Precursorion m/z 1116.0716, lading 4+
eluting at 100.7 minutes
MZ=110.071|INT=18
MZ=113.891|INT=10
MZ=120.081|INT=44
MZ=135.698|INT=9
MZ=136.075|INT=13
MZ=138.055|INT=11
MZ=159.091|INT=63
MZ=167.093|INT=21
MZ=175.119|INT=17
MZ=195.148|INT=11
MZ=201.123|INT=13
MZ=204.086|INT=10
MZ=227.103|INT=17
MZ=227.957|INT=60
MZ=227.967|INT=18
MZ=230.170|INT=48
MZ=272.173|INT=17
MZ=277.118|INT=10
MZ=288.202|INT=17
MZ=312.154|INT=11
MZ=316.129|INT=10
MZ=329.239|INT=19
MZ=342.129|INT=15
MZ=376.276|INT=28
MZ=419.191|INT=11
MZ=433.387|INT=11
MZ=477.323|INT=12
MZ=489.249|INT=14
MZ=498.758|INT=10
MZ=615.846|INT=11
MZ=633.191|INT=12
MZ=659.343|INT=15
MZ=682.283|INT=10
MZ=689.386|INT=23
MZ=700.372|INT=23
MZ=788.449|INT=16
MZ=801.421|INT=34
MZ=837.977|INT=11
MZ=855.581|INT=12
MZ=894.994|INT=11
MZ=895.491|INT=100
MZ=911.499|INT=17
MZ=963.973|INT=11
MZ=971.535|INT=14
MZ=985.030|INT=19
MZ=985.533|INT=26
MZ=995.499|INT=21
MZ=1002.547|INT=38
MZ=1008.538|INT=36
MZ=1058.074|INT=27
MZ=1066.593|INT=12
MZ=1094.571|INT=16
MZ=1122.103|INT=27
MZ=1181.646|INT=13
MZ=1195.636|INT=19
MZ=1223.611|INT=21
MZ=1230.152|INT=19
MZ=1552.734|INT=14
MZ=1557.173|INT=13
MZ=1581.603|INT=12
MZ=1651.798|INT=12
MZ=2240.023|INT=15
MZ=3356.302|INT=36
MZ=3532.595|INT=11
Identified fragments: y1 = 175.119, y2 = 272.173, y6 = 700.372, y7 = 801.421, y8 = 995.499, y9 = 1094.571, y10 = 1223.611, y13 = 1552.734, y14 = 1651.798, b1 = 329.239, b4 = 689.386, b5 = 788.449, b7 = 1002.547, b11++ = 837.977, b12++ = 895.491, b14++ = 1008.538, b15++ = 1058.074, b16++ = 1122.103, b17++ = 1195.636, y8-H2O++ = 489.249, b18-H2O++ = 1230.152, int. IS = 201.123, int. PE = 227.103, int. DPE = 342.129, immonium H = 110.071, immonium F = 120.081, immonium W = 159.091, tag ion = 230.170
Possible sequences:
  (+229.16)-VTC(+57.02)VVVDISK(+229.16)DDPEVQFSWFVDDVEVH(+57.02)TAQTQPR, probability 90%
PTMs: a TMT 6/10/11-plex tag on the N-terminus, carbamidomethylation on C3, a TMT 6/10/11-plex tag on K10 and carbamidomethylation on H27
Chemical formula: C192[13C]8H308N48[15N]2O63S
Calculated mass: 4460.2364 Da
Precursor mass error: +4.7 ppm
Share of listed intensity explained: 57%
Backbone bonds with an ion: 19 of 33
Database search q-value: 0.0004
Neutral mass: 4460.257 Da
Stretches of unproven order: T2-V4, V6-D7, I8-D11, P13-E14, S18-F20, D22-V24, A29-Q32

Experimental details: The sample originates from Drosophila melanogaster. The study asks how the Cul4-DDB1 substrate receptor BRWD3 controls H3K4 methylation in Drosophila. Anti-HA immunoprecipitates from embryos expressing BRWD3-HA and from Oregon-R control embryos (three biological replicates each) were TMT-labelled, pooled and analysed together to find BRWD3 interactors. The sample: material: embryos; time: 18-24 h after egg laying; extract: anti-HA immunoprecipitation; mixed conditions: BRWD3-HA IP and Oregon-R control IP, 3 replicates each. Proteolytic enzyme: trypsin. For these measurements the instrument was Orbitrap Fusion and fragmentation was done by HCD.